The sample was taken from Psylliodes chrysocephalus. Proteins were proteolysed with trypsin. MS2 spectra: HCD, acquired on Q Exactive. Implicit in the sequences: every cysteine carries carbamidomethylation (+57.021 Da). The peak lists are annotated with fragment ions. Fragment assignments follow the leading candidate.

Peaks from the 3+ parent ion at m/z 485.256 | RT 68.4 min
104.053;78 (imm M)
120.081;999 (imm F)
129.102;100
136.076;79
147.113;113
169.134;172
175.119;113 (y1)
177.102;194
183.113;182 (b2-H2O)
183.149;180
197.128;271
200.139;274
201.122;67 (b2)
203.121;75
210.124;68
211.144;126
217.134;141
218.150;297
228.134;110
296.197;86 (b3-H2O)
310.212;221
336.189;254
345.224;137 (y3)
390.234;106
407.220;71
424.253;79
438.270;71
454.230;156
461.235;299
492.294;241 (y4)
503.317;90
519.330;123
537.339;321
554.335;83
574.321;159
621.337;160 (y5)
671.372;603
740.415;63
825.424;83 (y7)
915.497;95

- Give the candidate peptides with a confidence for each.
  VTIPSMGFEFAVR
Confidence in the match: confident, 99%
Not ruled out: none found
Another precursor seems to contribute: QVPVLPFPLAGDAK (3+), giving y1 147.113, y2 218.150, b2 228.134, b4 424.253, y5 461.235, b5 537.339, y6 574.321, y7 671.372, y9 915.497